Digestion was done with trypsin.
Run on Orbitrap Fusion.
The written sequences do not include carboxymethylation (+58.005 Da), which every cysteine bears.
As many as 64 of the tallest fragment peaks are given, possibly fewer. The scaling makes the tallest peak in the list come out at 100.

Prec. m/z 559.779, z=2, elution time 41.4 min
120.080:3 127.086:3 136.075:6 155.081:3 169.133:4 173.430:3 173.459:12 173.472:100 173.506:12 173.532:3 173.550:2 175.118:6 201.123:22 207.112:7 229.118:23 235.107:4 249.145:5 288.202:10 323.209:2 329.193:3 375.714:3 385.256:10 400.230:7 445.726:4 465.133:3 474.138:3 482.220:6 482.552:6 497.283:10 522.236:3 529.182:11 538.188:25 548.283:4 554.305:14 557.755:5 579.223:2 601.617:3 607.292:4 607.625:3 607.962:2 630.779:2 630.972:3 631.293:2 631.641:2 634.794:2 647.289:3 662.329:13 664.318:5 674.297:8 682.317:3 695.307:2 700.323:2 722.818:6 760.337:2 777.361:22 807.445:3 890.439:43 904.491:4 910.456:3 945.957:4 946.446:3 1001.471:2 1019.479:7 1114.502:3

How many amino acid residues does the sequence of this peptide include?
Residue count: 9.

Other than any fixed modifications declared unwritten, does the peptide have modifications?
Yes. Modification(s): dioxidation on M6.

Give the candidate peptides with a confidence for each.
VELDNM(diox)PLR, probability 90%

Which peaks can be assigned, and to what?
175.12 (y1), 201.12 (a2), 229.12 (b2), 288.20 (y2), 385.26 (y3), 445.73 (y7(2+)), 548.28 (y4), 662.33 (y5), 777.36 (y6), 890.44 (y7), 1001.47 (y8-H2O), 1019.48 (y8)

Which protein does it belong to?
Non-POU domain-containing octamer-binding protein (A0A8D0YYW2), residues 361 to 369; it is shared, with other genes numbering 13.

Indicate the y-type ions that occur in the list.
y1, y2, y3, y4, y5, y6, y7 and y8.

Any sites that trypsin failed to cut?
Zero missed sites.

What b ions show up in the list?
b2.